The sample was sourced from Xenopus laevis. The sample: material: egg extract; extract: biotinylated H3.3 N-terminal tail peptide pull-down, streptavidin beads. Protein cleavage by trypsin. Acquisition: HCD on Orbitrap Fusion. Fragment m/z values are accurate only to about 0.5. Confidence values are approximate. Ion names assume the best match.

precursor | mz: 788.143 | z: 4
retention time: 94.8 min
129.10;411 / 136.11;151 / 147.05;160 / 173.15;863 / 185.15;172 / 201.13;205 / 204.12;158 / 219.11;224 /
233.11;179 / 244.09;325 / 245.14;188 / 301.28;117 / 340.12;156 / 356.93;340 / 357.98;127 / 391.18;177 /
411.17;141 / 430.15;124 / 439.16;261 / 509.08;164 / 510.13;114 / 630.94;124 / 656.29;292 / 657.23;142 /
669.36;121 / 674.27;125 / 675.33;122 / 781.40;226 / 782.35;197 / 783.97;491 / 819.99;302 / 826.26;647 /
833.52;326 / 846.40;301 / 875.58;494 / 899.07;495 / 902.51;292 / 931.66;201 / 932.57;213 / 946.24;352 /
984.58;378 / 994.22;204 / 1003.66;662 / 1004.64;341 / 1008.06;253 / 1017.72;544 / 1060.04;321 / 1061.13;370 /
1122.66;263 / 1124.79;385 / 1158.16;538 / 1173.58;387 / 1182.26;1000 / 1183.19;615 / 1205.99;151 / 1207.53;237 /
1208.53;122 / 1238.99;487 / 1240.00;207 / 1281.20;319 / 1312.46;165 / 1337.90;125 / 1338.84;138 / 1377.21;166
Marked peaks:
y21(2+)	1182.26
y18(2+)	1003.66
y22(3+)	826.26
y24(3+)	899.07
precursor-H2O(4+)	783.97
y22(2+)	1238.99
y1-H2O	129.10
y20(2+)	1124.79
y17(2+)	946.24
b3	356.93
b2	244.09
y19(2+)	1060.04
y15(2+)	846.40
b6-H2O	656.29
b8 or y16(2+)	902.51
b4-NH3	439.16
y27(3+)	1008.06
y14(2+)	781.40
y23(2+)	1312.46
y1	147.05
y2	204.12
b3-NH3	340.12
b6-H2O M+1	657.23
b6	674.27
y18(3+)	669.36
Sequence: QDLVAFIDELDSLEAKEREEESQSLAGK
Confidence in the match: 99%
Mods: none
Calculated mass: 3148.5412 Da
Share of listed intensity explained: 46%
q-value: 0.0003
Observed mass: 3148.543 Da